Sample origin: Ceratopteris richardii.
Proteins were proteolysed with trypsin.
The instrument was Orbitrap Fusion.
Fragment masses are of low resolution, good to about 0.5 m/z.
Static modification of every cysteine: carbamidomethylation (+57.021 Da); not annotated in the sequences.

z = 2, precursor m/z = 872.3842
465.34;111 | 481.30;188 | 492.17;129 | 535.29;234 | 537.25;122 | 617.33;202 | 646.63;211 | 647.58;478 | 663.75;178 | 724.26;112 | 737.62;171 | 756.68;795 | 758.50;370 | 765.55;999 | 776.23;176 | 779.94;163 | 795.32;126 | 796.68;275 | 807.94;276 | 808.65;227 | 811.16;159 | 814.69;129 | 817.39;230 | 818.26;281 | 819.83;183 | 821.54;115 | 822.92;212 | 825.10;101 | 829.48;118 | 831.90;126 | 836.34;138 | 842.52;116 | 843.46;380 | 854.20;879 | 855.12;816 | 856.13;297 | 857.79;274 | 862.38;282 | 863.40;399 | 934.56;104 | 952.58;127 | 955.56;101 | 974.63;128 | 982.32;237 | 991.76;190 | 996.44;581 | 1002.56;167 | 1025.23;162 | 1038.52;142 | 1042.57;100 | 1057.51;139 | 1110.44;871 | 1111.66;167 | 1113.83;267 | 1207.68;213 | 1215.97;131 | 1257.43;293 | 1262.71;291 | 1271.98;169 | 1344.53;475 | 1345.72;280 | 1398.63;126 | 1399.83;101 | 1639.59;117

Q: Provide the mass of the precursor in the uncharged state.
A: The value is 1742.754 Da, the product of (m/z − 1.00728) and 2.

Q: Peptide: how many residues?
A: 16 residues in total.

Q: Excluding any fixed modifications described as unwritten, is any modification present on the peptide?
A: Yes, this peptide carries oxidation on M10.

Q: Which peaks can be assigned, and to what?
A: {"y14^2": 765.55, "y10": 1110.44, "y9": 996.44, "y12": 1344.53, "precursor-H2O^2": 863.40, "y11": 1257.43, "b8-NH3": 818.26, "y12 13C": 1345.72, "b8-H2O": 817.39}

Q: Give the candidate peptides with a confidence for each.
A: DVGQSFNSDM[Oxidation]SSQGLR - 99%

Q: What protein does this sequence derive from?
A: Uncharacterized protein (KP509_28G013200, A0A8T2R9R0), residues 400 to 415.